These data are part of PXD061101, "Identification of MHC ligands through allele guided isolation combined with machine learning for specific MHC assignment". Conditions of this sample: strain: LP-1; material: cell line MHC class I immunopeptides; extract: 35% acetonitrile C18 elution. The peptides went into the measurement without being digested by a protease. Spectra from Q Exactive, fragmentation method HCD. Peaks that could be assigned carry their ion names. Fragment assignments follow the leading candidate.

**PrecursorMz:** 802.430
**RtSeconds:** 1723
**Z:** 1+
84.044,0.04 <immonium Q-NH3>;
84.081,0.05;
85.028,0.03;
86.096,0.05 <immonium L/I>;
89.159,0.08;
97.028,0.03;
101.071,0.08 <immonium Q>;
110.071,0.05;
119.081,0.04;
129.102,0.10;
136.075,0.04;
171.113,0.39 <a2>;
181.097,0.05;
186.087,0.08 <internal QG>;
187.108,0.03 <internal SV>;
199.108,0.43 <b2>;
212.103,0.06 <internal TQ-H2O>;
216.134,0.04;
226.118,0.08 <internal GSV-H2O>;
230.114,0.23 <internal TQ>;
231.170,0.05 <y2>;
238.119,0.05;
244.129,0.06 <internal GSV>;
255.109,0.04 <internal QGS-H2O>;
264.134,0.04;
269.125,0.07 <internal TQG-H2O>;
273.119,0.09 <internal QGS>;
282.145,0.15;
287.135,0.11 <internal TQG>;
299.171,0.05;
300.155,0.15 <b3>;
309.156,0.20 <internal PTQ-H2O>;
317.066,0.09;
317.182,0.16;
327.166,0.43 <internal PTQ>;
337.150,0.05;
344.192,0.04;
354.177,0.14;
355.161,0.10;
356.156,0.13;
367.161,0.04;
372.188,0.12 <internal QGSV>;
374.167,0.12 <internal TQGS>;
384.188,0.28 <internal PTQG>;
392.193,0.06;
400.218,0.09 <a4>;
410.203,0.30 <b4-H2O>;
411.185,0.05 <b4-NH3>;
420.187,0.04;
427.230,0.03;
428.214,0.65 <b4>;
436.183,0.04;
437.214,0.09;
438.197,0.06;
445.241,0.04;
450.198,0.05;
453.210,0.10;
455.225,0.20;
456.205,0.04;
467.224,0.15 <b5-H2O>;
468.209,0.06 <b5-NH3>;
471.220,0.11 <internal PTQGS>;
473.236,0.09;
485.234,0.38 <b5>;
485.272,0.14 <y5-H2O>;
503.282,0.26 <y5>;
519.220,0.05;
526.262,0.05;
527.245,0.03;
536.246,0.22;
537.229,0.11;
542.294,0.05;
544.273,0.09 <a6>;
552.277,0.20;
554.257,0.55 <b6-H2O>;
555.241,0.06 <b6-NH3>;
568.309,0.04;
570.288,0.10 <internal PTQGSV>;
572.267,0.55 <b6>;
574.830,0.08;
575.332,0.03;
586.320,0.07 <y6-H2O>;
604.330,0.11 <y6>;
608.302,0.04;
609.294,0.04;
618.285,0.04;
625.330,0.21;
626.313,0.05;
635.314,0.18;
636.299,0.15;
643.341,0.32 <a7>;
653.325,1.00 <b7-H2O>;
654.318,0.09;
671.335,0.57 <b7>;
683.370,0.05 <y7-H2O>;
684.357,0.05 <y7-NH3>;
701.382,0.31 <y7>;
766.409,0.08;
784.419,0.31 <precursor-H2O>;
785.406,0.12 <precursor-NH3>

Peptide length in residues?
Its length is 8 residues.

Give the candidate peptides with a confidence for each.
TPTQGSVL
Reliability: 0.99